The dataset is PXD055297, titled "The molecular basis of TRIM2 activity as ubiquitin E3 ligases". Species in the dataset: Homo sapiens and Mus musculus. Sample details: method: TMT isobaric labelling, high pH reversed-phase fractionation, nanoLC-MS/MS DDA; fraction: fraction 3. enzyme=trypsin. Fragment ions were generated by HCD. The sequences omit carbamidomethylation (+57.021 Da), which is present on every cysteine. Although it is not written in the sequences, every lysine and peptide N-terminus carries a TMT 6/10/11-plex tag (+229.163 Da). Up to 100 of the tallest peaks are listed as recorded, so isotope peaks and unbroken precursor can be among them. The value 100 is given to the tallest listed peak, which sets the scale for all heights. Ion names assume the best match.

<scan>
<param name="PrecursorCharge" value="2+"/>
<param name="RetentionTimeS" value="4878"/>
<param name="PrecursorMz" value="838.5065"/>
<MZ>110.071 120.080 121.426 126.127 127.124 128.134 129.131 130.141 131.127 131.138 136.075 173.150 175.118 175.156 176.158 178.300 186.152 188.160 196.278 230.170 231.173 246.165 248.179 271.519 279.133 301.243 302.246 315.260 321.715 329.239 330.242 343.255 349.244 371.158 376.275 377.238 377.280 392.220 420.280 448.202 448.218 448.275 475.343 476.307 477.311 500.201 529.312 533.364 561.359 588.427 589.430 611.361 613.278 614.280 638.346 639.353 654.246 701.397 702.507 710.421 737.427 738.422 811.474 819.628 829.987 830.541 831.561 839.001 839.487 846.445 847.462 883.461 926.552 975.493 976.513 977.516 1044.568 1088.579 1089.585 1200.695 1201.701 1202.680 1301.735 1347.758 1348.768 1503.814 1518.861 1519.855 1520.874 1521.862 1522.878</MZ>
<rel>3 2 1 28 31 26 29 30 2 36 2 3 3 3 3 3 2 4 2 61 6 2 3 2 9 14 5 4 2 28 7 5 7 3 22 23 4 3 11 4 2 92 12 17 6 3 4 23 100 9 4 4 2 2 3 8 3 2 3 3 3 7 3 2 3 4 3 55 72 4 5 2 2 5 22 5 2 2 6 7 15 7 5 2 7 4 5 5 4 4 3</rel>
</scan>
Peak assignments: 120.080 [immonium F], 126.127 [reporter ion], 127.124 [reporter ion], 128.134 [reporter ion], 129.131 [reporter ion], 130.141 [reporter ion], 131.138 [reporter ion], 230.170 [tag ion], 231.173 [tag ion M+1], 301.243 [a1], 302.246 [a1 M+1], 329.239 [b1], 330.242 [b1 M+1], 371.158 [int. PSAD], 376.275 [y1], 377.280 [y1 M+1], 475.343 [y2], 476.307 [b2], 477.311 [b2 M+1], 500.201 [int. PSADE], 588.427 [y3], 589.430 [y3 M+1], 613.278 [int. PSADEI], 829.987 [precursor-NH3++], 830.541 [y5], 846.445 [b6], 975.493 [b7], 1088.579 [b8], 1200.695 [y9], 1347.758 [y10]
Interpretation: VFPSADEIIVK
Estimated confidence: 99%
Modified residues: only the fixed ones; Elemental formula: C73[13C]8H132N14[15N]2O21; Mass error: +1.3 ppm; Bond coverage: 7 of 10; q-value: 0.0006; Protein: Lysine-specific demethylase 7A (Kdm7a, Q3UWM4); Protein positions: 130-140; Taxon: Mus musculus; Precursor neutral mass: 1674.998 Da; Residues whose order the peaks leave open: P3-D6